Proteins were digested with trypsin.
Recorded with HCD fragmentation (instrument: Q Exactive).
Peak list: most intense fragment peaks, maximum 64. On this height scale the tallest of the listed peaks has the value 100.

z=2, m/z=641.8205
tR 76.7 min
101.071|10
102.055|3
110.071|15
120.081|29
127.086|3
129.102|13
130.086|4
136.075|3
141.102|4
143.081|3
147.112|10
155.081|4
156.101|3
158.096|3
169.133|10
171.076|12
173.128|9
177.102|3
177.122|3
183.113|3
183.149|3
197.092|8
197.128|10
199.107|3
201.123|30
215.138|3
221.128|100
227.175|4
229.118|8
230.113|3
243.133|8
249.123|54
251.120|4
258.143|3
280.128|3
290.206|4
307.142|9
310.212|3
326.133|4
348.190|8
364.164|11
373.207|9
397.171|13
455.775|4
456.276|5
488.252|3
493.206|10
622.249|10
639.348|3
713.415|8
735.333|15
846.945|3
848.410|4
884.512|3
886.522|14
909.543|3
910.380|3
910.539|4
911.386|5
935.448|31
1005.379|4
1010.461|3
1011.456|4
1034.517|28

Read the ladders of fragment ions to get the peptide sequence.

The precursor appears at m/z 641.8205 with charge 2+; its neutral mass is 1281.626 Da.

The y series goes from the C-terminus, and its starting value is water plus a proton (19.018):
y1 147.112: +128.094 = K
y2 307.142: +160.030 = C(+57.02)
y3 364.164: +57.022 = G
y4 493.206: +129.042 = E
y5 622.249: +129.043 = E
y6 735.333: +113.084 = L/I
y7 848.410: +113.077 = L/I
y8 935.448: +87.038 = S
y9 1034.517: +99.069 = V
From: last y ion; to: whole peptide (MH+); difference: 248.12 = a gap, perhaps F + T

b-ion series, N-terminus onward, starting at 1.007 (a proton):
b2 249.123: +248.116 = a gap, perhaps F + T
b3 348.190: +99.067 = V

That gives {248.116}VSLLEEGC[Carbamidomethyl]K; these steps do not settle the rest. Mass does not tell L from I, so L stands for either.

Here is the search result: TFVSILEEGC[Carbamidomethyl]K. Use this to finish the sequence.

TF accounts for the 248.116 gap (calc. 248.116).
Total: 1281.627 Da calculated, 1281.626 Da from the precursor.

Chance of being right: 99%
Fragment assignments: 147.112: y1, 307.142: y2, 364.164: y3, 493.206: y4, 622.249: y5, 735.333: y6, 848.410: y7, 935.448: y8, 1034.517: y9, 249.123: b2, 348.190: b3, 129.102: y1-H2O, 130.086: y1-NH3, 221.128: a2, 173.128: int SI-CO, 183.113: int SI-H2O, 201.123: int SI, 215.138: int LE-CO, 227.175: int IL, 243.133: int LE, 102.055: E immonium, 120.081: F immonium